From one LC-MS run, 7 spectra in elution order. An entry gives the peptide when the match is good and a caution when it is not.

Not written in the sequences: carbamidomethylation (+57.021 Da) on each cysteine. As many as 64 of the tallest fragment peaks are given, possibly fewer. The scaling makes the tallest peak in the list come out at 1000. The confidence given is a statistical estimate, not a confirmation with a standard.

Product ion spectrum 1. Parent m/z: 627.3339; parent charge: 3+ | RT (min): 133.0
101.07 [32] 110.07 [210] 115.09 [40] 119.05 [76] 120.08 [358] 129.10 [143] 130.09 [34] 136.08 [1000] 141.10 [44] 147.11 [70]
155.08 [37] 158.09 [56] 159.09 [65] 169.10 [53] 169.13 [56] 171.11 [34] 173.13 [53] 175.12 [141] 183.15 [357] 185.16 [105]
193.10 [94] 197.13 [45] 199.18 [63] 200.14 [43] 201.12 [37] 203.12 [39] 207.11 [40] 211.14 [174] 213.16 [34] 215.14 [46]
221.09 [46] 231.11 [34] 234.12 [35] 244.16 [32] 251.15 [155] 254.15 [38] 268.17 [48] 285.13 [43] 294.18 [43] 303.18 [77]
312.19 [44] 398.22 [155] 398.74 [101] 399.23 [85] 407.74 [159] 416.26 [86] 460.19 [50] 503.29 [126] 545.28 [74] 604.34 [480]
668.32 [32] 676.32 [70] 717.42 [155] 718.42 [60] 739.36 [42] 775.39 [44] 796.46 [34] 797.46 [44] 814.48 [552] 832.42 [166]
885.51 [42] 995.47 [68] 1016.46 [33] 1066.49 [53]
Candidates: {"LHFFMVGYAPLTSIGAR": 0.99}
Elemental formula: C89H134N22O21S
Mass error: -0.8 ppm
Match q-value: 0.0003
Precursor neutral mass: 1878.980 Da
What each peak is:
101.07 [32] [none] 110.07 [210] [immonium H] 115.09 [40] [none] 119.05 [76] [none] 120.08 [358] [immonium F] 129.10 [143] [none] 130.09 [34] [none] 136.08 [1000] [immonium Y] 141.10 [44] [int(AP-CO)] 147.11 [70] [none]
155.08 [37] [none] 158.09 [56] [y1-NH3] 159.09 [65] [none] 169.10 [53] [int(AP)] 169.13 [56] [none] 171.11 [34] [int(IG)] 173.13 [53] [int(SI-CO)] 175.12 [141] [y1] 183.15 [357] [int(PL-CO)] 185.16 [105] [none]
193.10 [94] [int(GY-CO)] 197.13 [45] [int(LT-H2O)] 199.18 [63] [none] 200.14 [43] [none] 201.12 [37] [int(SI)] 203.12 [39] [int(MV-CO)] 207.11 [40] [none] 211.14 [174] [int(PL)] 213.16 [34] [none] 215.14 [46] [int(LT)]
221.09 [46] [int(GY)] 231.11 [34] [int(MV)] 234.12 [35] [none] 244.16 [32] [none] 251.15 [155] [b2] 254.15 [38] [none] 268.17 [48] [none] 285.13 [43] [int(HF)] 294.18 [43] [int(PLT-H2O)] 303.18 [77] [y3]
312.19 [44] [int(PLT)] 398.22 [155] [b3] 398.74 [101] [y8-H2O 2+] 399.23 [85] [y4-NH3] 407.74 [159] [y8 2+] 416.26 [86] [y4] 460.19 [50] [none] 503.29 [126] [y5] 545.28 [74] [b4] 604.34 [480] [y6]
668.32 [32] [none] 676.32 [70] [b5] 717.42 [155] [y7] 718.42 [60] [none] 739.36 [42] [none] 775.39 [44] [b6] 796.46 [34] [y8-H2O] 797.46 [44] [y8-NH3] 814.48 [552] [y8] 832.42 [166] [b7]
885.51 [42] [y9] 995.47 [68] [b8] 1016.46 [33] [none] 1066.49 [53] [none]

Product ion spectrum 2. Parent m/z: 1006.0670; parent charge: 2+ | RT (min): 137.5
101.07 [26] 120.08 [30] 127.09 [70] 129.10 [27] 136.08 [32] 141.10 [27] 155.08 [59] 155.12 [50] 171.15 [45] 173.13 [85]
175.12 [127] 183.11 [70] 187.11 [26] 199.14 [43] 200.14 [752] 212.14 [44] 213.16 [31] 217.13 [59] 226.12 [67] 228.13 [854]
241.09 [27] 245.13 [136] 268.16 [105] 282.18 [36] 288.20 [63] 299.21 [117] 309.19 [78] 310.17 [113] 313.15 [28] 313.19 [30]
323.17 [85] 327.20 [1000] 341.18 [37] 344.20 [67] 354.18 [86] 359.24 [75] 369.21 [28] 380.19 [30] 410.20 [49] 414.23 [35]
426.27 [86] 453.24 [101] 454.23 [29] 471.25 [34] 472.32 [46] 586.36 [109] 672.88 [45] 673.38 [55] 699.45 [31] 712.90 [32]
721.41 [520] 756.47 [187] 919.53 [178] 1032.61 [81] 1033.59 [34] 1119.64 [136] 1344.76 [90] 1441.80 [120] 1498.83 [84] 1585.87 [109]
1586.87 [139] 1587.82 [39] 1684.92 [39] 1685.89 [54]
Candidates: {"NLVVSGPPQSLYGLNLALR": 0.99}
Elemental formula: C91H151N25O26
Mass error: -3.4 ppm
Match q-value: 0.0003
Precursor neutral mass: 2010.119 Da
What each peak is:
101.07 [26] [immonium Q] 120.08 [30] [none] 127.09 [70] [int(GP-CO)] 129.10 [27] [none] 136.08 [32] [immonium Y] 141.10 [27] [none] 155.08 [59] [int(GP)] 155.12 [50] [none] 171.15 [45] [int(VV-CO)] 173.13 [85] [none]
175.12 [127] [y1] 183.11 [70] [none] 187.11 [26] [int(VS)] 199.14 [43] [int(VV)] 200.14 [752] [a2] 212.14 [44] [none] 213.16 [31] [int(LV)] 217.13 [59] [none] 226.12 [67] [int(PQ)] 228.13 [854] [b2]
241.09 [27] [none] 245.13 [136] [none] 268.16 [105] [none] 282.18 [36] [none] 288.20 [63] [y2] 299.21 [117] [a3] 309.19 [78] [b3-H2O] 310.17 [113] [b3-NH3] 313.15 [28] [int(PQS)] 313.19 [30] [none]
323.17 [85] [int(PPQ)] 327.20 [1000] [b3] 341.18 [37] [int(VSGP)] 344.20 [67] [none] 354.18 [86] [none] 359.24 [75] [y3] 369.21 [28] [none] 380.19 [30] [int(GPPQ)] 410.20 [49] [int(PPQS)] 414.23 [35] [none]
426.27 [86] [b4] 453.24 [101] [none] 454.23 [29] [none] 471.25 [34] [none] 472.32 [46] [y4] 586.36 [109] [y5] 672.88 [45] [y12 2+] 673.38 [55] [y12 2+ M+1] 699.45 [31] [y6] 712.90 [32] [y13-NH3 2+]
721.41 [520] [y13 2+] 756.47 [187] [y7] 919.53 [178] [y8] 1032.61 [81] [y9] 1033.59 [34] [none] 1119.64 [136] [y10] 1344.76 [90] [y12] 1441.80 [120] [y13] 1498.83 [84] [y14] 1585.87 [109] [y15]
1586.87 [139] [y15 M+1] 1587.82 [39] [none] 1684.92 [39] [y16] 1685.89 [54] [none]

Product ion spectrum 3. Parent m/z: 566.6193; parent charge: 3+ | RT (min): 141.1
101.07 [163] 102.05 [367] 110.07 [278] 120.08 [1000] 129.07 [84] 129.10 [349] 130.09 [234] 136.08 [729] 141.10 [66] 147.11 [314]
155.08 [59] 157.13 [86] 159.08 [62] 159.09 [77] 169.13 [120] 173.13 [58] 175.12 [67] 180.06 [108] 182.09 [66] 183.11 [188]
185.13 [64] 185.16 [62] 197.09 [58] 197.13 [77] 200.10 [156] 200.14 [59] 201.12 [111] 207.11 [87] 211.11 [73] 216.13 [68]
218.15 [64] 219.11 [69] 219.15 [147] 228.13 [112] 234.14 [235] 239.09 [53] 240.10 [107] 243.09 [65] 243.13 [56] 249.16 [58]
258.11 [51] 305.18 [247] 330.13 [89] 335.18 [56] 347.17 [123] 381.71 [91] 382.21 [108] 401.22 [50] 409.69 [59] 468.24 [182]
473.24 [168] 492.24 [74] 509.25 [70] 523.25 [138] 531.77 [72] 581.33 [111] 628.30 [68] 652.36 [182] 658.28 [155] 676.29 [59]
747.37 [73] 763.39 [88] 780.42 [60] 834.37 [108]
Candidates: {"QAFVDDLEQALYASK": 0.99}
Elemental formula: C76H116N18O26
Mass error: +3.1 ppm
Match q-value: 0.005
Precursor neutral mass: 1696.836 Da
What each peak is:
101.07 [163] [a1] 102.05 [367] [immonium E] 110.07 [278] [none] 120.08 [1000] [immonium F] 129.07 [84] [none] 129.10 [349] [y1-H2O] 130.09 [234] [y1-NH3] 136.08 [729] [immonium Y] 141.10 [66] [none] 147.11 [314] [y1]
155.08 [59] [none] 157.13 [86] [int(AL-CO)] 159.08 [62] [int(AS)] 159.09 [77] [none] 169.13 [120] [none] 173.13 [58] [none] 175.12 [67] [none] 180.06 [108] [none] 182.09 [66] [b2-H2O] 183.11 [188] [none]
185.13 [64] [int(AL)] 185.16 [62] [none] 197.09 [58] [none] 197.13 [77] [none] 200.10 [156] [b2] 200.14 [59] [none] 201.12 [111] [none] 207.11 [87] [none] 211.11 [73] [none] 216.13 [68] [y2-H2O]
218.15 [64] [none] 219.11 [69] [int(AF)] 219.15 [147] [none] 228.13 [112] [none] 234.14 [235] [y2] 239.09 [53] [none] 240.10 [107] [int(EQ-H2O)] 243.09 [65] [none] 243.13 [56] [int(LE)] 249.16 [58] [none]
258.11 [51] [int(EQ)] 305.18 [247] [y3] 330.13 [89] [int(VDD)] 335.18 [56] [none] 347.17 [123] [b3] 381.71 [91] [y7-H2O 2+] 382.21 [108] [none] 401.22 [50] [none] 409.69 [59] [none] 468.24 [182] [y4]
473.24 [168] [none] 492.24 [74] [none] 509.25 [70] [none] 523.25 [138] [none] 531.77 [72] [none] 581.33 [111] [y5] 628.30 [68] [none] 652.36 [182] [y6] 658.28 [155] [b6-H2O] 676.29 [59] [b6]
747.37 [73] [none] 763.39 [88] [y7-NH3] 780.42 [60] [y7] 834.37 [108] [none]

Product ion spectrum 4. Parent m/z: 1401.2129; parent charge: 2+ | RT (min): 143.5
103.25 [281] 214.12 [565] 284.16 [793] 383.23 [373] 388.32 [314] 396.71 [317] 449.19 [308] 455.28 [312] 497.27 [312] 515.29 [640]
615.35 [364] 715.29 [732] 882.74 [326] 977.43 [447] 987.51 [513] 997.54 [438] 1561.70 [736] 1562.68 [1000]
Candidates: {"STLVNVLTGELLPTTGEVYVHENCR": 0.60, "anything else": 0.40}
Precursor neutral mass: 2800.411 Da
What each peak is:
103.25 [281] [none] 214.12 [565] [int(VN)] 284.16 [793] [b3-H2O] 383.23 [373] [b4-H2O] 388.32 [314] [none] 396.71 [317] [none] 449.19 [308] [y3] 455.28 [312] [none] 497.27 [312] [b5-H2O] 515.29 [640] [b5]
615.35 [364] [none] 715.29 [732] [y5] 882.74 [326] [none] 977.43 [447] [y7] 987.51 [513] [none] 997.54 [438] [b10-NH3] 1561.70 [736] [y13] 1562.68 [1000] [none]

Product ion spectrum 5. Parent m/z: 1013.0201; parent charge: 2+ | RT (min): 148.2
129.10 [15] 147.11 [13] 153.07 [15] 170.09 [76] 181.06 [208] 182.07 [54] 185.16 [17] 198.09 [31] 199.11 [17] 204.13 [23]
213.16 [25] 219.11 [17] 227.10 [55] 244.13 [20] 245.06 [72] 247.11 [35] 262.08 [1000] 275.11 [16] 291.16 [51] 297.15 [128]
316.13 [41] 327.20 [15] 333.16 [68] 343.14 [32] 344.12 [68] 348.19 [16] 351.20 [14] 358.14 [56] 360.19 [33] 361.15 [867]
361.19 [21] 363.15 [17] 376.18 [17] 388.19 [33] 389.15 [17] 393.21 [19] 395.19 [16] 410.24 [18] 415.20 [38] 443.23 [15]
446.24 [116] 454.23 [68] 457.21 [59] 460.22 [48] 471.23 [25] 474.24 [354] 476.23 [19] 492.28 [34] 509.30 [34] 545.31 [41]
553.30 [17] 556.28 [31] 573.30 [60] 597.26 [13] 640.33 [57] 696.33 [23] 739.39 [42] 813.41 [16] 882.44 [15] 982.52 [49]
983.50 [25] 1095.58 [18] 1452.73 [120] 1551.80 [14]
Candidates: {"NM(+15.99)VIVPEM(+15.99)IGSVIGVYSGK": 0.99}
Elemental formula: C89H149N21O28S2
Mass error: -3.3 ppm
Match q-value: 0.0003
Precursor neutral mass: 2024.026 Da
What each peak is:
129.10 [15] [y1-H2O] 147.11 [13] [y1] 153.07 [15] [none] 170.09 [76] [none] 181.06 [208] [none] 182.07 [54] [none] 185.16 [17] [int(VI-CO)] 198.09 [31] [b2-CH4SO] 199.11 [17] [int(PE-CO)] 204.13 [23] [y2]
213.16 [25] [int(VI)] 219.11 [17] [int(M(+15.99)V-CO)] 227.10 [55] [int(PE)] 244.13 [20] [int(GSV)] 245.06 [72] [b2-NH3] 247.11 [35] [int(M(+15.99)V)] 262.08 [1000] [b2] 275.11 [16] [none] 291.16 [51] [y3] 297.15 [128] [b3-CH4SO]
316.13 [41] [none] 327.20 [15] [none] 333.16 [68] [a3] 343.14 [32] [b3-H2O] 344.12 [68] [b3-NH3] 348.19 [16] [none] 351.20 [14] [none] 358.14 [56] [none] 360.19 [33] [int(M(+15.99)VI)] 361.15 [867] [b3]
361.19 [21] [none] 363.15 [17] [none] 376.18 [17] [none] 388.19 [33] [none] 389.15 [17] [none] 393.21 [19] [none] 395.19 [16] [none] 410.24 [18] [b4-CH4SO] 415.20 [38] [none] 443.23 [15] [none]
446.24 [116] [a4] 454.23 [68] [y4] 457.21 [59] [b4-NH3] 460.22 [48] [none] 471.23 [25] [none] 474.24 [354] [b4] 476.23 [19] [none] 492.28 [34] [none] 509.30 [34] [b5-CH4SO] 545.31 [41] [a5]
553.30 [17] [y5] 556.28 [31] [b5-NH3] 573.30 [60] [b5] 597.26 [13] [none] 640.33 [57] [none] 696.33 [23] [none] 739.39 [42] [none] 813.41 [16] [none] 882.44 [15] [b8-CH4SO] 982.52 [49] [none]
983.50 [25] [none] 1095.58 [18] [none] 1452.73 [120] [y14] 1551.80 [14] [y15]

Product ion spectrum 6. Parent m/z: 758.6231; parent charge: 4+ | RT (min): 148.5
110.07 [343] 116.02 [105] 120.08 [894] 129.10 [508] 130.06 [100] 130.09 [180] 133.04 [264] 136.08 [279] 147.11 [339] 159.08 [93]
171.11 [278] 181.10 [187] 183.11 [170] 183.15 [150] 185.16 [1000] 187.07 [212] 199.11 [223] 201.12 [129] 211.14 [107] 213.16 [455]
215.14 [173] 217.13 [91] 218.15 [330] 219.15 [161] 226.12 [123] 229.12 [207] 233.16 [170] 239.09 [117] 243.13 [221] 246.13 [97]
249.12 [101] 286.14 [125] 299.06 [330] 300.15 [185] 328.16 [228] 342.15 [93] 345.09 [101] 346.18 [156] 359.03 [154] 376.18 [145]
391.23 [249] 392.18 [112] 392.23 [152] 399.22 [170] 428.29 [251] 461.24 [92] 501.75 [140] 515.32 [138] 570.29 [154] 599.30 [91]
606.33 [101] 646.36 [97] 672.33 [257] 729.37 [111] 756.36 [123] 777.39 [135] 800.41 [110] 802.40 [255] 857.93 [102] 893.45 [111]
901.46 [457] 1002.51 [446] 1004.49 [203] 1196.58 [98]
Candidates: {"LVGELEDSCINPTFIFGHPQMMSPLAK": 0.99}
Elemental formula: C135H211N33O40S3
Mass error: -0.7 ppm
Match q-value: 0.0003
Precursor neutral mass: 3030.463 Da
What each peak is:
110.07 [343] [immonium H] 116.02 [105] [none] 120.08 [894] [immonium F] 129.10 [508] [y1-H2O] 130.06 [100] [none] 130.09 [180] [y1-NH3] 133.04 [264] [immonium C(cam)] 136.08 [279] [none] 147.11 [339] [y1] 159.08 [93] [int(GE-CO)]
171.11 [278] [int(PT-CO)] 181.10 [187] [int(PT-H2O)] 183.11 [170] [none] 183.15 [150] [int(PL-CO)] 185.16 [1000] [a2] 187.07 [212] [int(GE)] 199.11 [223] [int(PT)] 201.12 [129] [y2-NH3] 211.14 [107] [int(PL)] 213.16 [455] [b2]
215.14 [173] [int(EL-CO)] 217.13 [91] [none] 218.15 [330] [y2] 219.15 [161] [none] 226.12 [123] [int(PQ)] 229.12 [207] [none] 233.16 [170] [none] 239.09 [117] [none] 243.13 [221] [int(EL)] 246.13 [97] [none]
249.12 [101] [int(TF)] 286.14 [125] [int(VGE)] 299.06 [330] [none] 300.15 [185] [int(GEL)] 328.16 [228] [int(PTF-H2O)] 342.15 [93] [int(FGH)] 345.09 [101] [none] 346.18 [156] [int(PTF)] 359.03 [154] [none] 376.18 [145] [none]
391.23 [249] [none] 392.18 [112] [none] 392.23 [152] [none] 399.22 [170] [b4] 428.29 [251] [y4] 461.24 [92] [none] 501.75 [140] [y9 2+] 515.32 [138] [y5] 570.29 [154] [y10 2+] 599.30 [91] [none]
606.33 [101] [int(PTFIF)] 646.36 [97] [y6] 672.33 [257] [y12 2+] 729.37 [111] [none] 756.36 [123] [none] 777.39 [135] [y7] 800.41 [110] [none] 802.40 [255] [y14 2+] 857.93 [102] [none] 893.45 [111] [none]
901.46 [457] [y16 2+] 1002.51 [446] [y9] 1004.49 [203] [none] 1196.58 [98] [y11]

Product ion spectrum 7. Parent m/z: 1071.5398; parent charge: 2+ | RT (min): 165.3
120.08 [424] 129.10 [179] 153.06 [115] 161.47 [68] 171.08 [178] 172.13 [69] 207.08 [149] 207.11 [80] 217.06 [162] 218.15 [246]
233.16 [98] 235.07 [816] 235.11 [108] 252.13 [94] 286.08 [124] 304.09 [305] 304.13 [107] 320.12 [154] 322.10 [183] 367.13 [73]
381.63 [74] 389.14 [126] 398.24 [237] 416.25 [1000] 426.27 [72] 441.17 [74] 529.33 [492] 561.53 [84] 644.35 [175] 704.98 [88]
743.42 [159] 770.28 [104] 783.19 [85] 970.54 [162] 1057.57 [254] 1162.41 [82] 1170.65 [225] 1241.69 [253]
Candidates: {"M(+15.99)SSFGDFIALSNIVDLPTAK": 0.90}
Elemental formula: C96H152N22O31S
Mass error: -3.0 ppm
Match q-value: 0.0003
Precursor neutral mass: 2141.065 Da
What each peak is:
120.08 [424] [immonium F] 129.10 [179] [y1-H2O] 153.06 [115] [none] 161.47 [68] [none] 171.08 [178] [b2-CH4SO] 172.13 [69] [none] 207.08 [149] [a2] 207.11 [80] [int(SF-CO)] 217.06 [162] [b2-H2O] 218.15 [246] [y2]
233.16 [98] [none] 235.07 [816] [b2] 235.11 [108] [int(SF)] 252.13 [94] [none] 286.08 [124] [none] 304.09 [305] [b3-H2O] 304.13 [107] [none] 320.12 [154] [int(FGD)] 322.10 [183] [b3] 367.13 [73] [none]
381.63 [74] [none] 389.14 [126] [none] 398.24 [237] [y4-H2O] 416.25 [1000] [y4] 426.27 [72] [none] 441.17 [74] [none] 529.33 [492] [y5] 561.53 [84] [none] 644.35 [175] [y6] 704.98 [88] [none]
743.42 [159] [y7] 770.28 [104] [b7-H2O] 783.19 [85] [none] 970.54 [162] [y9] 1057.57 [254] [y10] 1162.41 [82] [none] 1170.65 [225] [y11] 1241.69 [253] [y12]

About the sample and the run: The sample originates from Saccharomycopsis capsularis. Recorded for this sample: strain: CBS7262; material: cells; time: vegetative growth, 3 days; medium: YPD agar. Peptides were generated by digestion with trypsin. Measured on Q Exactive (HCD).